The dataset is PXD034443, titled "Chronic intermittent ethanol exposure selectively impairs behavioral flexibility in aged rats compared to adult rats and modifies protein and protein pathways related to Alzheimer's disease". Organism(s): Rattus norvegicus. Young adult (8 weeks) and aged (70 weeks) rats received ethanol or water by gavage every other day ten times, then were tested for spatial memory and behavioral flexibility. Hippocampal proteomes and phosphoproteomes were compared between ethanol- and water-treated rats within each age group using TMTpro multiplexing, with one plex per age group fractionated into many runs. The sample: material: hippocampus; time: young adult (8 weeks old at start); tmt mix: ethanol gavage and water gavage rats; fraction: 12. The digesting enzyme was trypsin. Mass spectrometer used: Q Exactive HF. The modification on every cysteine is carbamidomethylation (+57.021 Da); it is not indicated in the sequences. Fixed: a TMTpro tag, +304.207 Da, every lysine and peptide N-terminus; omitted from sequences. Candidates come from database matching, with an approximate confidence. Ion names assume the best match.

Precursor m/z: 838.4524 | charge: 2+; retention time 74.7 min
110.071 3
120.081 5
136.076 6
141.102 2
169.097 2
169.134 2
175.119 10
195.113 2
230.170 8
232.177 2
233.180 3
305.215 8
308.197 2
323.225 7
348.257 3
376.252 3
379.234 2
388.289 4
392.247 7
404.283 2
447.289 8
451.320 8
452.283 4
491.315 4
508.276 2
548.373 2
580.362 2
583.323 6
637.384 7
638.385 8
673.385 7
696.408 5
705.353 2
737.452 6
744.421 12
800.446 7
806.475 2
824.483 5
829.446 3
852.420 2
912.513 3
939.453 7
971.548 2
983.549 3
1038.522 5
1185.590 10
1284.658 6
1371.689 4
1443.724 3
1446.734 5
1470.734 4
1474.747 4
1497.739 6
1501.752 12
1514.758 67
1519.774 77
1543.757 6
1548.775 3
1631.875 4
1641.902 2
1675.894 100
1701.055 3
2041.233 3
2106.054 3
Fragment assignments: 120.081 -> imm(F) | 175.119 -> y1 | 305.215 -> cleaved tag | 392.247 -> b1 | 491.315 -> b2 | 638.385 -> b3 | 705.353 -> y6 | 737.452 -> b4 | 806.475 -> b5-H2O | 824.483 -> b5 | 829.446 -> p-H2O 2+ | 852.420 -> y7 | 939.453 -> y8 | 971.548 -> b6 | 1038.522 -> y9 | 1185.590 -> y10 | 1284.658 -> y11 | 1675.894 -> p
Best match: SVFVSFTTQAER (confident)
Formula: C69[13C]7H119N17[15N]2O23; Calculated monoisotopic mass: 1674.8902 Da; Share of listed intensity explained: 37%; Backbone bonds with an ion: 7 of 11; Order not shown by the fragments: T7-E11